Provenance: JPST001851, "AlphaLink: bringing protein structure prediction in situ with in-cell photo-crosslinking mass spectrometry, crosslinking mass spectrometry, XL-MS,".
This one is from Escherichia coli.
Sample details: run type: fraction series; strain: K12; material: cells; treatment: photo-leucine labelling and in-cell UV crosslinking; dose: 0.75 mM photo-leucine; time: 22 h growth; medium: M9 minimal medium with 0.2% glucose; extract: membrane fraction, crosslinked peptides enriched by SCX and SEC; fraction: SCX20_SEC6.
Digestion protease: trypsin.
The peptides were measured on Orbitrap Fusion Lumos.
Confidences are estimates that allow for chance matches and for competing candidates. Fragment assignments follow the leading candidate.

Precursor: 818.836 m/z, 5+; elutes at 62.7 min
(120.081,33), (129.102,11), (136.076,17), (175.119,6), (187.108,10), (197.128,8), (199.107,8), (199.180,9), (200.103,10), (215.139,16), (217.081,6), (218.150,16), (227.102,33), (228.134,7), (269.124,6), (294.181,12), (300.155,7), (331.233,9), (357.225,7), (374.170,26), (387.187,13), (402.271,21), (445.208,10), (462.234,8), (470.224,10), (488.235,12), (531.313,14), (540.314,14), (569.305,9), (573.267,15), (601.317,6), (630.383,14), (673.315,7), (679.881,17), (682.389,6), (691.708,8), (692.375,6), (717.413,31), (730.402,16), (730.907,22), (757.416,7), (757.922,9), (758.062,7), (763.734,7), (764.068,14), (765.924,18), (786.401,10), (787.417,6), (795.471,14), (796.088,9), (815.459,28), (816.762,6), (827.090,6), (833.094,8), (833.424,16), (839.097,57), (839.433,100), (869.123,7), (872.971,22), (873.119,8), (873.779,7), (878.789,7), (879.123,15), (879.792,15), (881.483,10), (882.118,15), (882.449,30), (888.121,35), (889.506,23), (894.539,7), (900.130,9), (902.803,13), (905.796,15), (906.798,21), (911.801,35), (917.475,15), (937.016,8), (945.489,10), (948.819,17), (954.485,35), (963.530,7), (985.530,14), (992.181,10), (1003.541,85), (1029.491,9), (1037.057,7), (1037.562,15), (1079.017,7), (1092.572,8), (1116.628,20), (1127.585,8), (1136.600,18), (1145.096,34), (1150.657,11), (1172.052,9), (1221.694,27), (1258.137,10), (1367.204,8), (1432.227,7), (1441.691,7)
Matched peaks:
y2 +AK	218.150
y3 +I	331.233
y4 +A	402.271
y5 +E	531.313
y6 +V	630.383
y7 +S	717.413
y9 +AT	889.506
y10 +N	1003.541
y11 +I	1116.628
b3 +SIR	357.225
b5 +PD	569.305
b6 +I	682.389
b7 +I	795.471
b8 +V	894.539
b10^2 +NA	540.314
b11 +A	1150.657
b12 +A	1221.694
b13^2 +H	679.881
b14^2 +T	730.402
b15^2 +A	765.924
b16^2 +V	815.459
b17^2 +D	872.971
b18^2 +K	937.016
b20^2 +AE	1037.057
b20^3	691.708
b22^2 +SE	1145.096
b22^3	763.734
b23^3 +P	796.088
b24^2 +E	1258.137
b24^3	839.097
b25^3 +F	888.121
b26^2 +A	1367.204
b26^3	911.801
b27^3 +Q	954.485
b28^3 +L	992.181
y1-H2O	129.102
y10-H2O	985.530
b15-NH3^2	757.416
b19-H2O^2	963.530
internal SV	187.108
internal EP-CO	199.107
internal AQ	200.103
internal ES	217.081
internal EP	227.102
internal IN	228.134
internal VEA	300.155
internal PEF	374.170
internal TAVD	387.187
internal PEFA	445.208
internal PEFAQ	573.267
immonium F	120.081
b14^2 M+1	730.907
b15-NH3^2 M+1	757.922
b22^3 M+1	764.068
b24^3 M+1	839.433
b20^2 M+1	1037.562
Best match: SIRPDIIVNAAAHTAVDKAESEPEFAQLINATSVEAIAK
Est. probability: 99%
Modifications: none
Elemental formula: C179H293N49O60
Calculated mass: 4089.1382 Da
Backbone bonds with an ion: 30 of 38
Protein's organism: Escherichia coli
Order not shown by the fragments: S1-R3, P4-D5, N9-A10, A19-E20, S21-E22, A31-T32, A38-K39